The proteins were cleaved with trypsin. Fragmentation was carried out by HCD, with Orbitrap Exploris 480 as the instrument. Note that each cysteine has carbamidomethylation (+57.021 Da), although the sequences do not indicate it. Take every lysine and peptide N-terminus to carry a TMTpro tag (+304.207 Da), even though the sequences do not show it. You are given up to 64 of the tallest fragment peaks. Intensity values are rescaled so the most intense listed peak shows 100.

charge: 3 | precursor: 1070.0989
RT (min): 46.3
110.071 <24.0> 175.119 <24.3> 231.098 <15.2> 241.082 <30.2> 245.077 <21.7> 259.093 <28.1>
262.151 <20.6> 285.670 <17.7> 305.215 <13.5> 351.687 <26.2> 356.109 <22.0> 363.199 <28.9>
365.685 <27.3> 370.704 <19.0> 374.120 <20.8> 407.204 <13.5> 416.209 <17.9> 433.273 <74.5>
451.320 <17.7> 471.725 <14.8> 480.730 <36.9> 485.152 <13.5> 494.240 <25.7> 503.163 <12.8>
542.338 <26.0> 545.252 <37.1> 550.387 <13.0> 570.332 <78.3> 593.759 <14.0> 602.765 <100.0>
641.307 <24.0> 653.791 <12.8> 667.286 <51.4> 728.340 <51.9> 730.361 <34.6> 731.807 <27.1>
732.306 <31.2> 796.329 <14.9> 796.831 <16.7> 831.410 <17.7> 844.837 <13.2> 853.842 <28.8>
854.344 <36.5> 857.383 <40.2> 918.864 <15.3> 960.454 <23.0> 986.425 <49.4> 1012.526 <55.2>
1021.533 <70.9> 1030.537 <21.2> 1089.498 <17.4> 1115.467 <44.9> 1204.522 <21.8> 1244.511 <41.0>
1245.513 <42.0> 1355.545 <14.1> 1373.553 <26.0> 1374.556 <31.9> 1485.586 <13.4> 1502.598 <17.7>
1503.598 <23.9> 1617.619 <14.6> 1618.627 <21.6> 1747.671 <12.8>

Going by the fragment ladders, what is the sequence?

Neutral precursor mass: 3207.275 Da, from m/z 1070.0989 at charge 3+.

With water plus a proton (19.018) as the starting point, the y ladder from the C-terminus reads:
y1 175.119: +156.101 = R
y2 262.151: +87.032 = S
y3 363.199: +101.048 = T
y4 494.240: +131.041 = M
y5 641.307: +147.067 = F
y6 728.340: +87.033 = S
y7 857.383: +129.043 = E
y8 986.425: +129.042 = E
y9 1115.467: +129.042 = E
y10 1244.511: +129.044 = E
y11 1373.553: +129.042 = E
y12 1502.598: +129.045 = E
y13 1617.619: +115.021 = D
From the last y ion up to MH+: 1590.66 = a stretch that the mass alone does not identify

The b ladder begins at 1.007 (a proton) and is read from the N-terminus:
b1 433.273: +432.266 = Q with the terminal +304.21
b2 570.332: +137.059 = H
b3 730.361: +160.029 = C(+57.02)
b4 831.410: +101.049 = T
b5 960.454: +129.044 = E
b6 1089.498: +129.044 = E
b7 1204.522: +115.024 = D

Joining the ladders at b 1204.522 and y 1617.619: 387.15 = a stretch that the mass alone does not identify

Combined: QHCTEED[gap 387.15]DEEEEEESFMTSR. These steps give only the mass of each gap.

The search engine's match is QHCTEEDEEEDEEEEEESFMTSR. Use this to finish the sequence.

387.15: EEE, 387.128 by calculation
Peptide mass: 3207.258 Da (calculated).

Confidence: very high
Ion assignments: 110.071 (imm. H); 175.119 (y1); 231.098 (int. TE); 241.082 (int. EE-H2O); 245.077 (int. ED); 259.093 (int. EE); 262.151 (y2); 285.670 (b2 2+); 305.215 (tag ion); 356.109 (int. EED-H2O); 363.199 (y3); 365.685 (b3 2+); 374.120 (int. EED); 407.204 (b4-H2O 2+); 416.209 (b4 2+); 433.273 (b1); 471.725 (b5-H2O 2+); 480.730 (b5 2+); 494.240 (y4); 503.163 (int. EEDE); 542.338 (a2); 545.252 (b6 2+); 570.332 (b2); 593.759 (b7-H2O 2+); 602.765 (b7 2+); 641.307 (y5); 667.286 (b8 2+); 728.340 (y6); 730.361 (b3); 731.807 (b9 2+); 732.306 (b9 2+ isotope); 796.329 (b10 2+); 796.831 (b10 2+ isotope); 831.410 (b4); 844.837 (b11-H2O 2+); 853.842 (b11 2+); 854.344 (b11 2+ isotope); 857.383 (y7); 960.454 (b5); 986.425 (y8); 1089.498 (b6); 1115.467 (y9); 1204.522 (b7); 1244.511 (y10); 1245.513 (y10 isotope); 1355.545 (y11-H2O); 1373.553 (y11); 1374.556 (y11 isotope); 1502.598 (y12); 1503.598 (y12 isotope); 1617.619 (y13); 1618.627 (y13 isotope)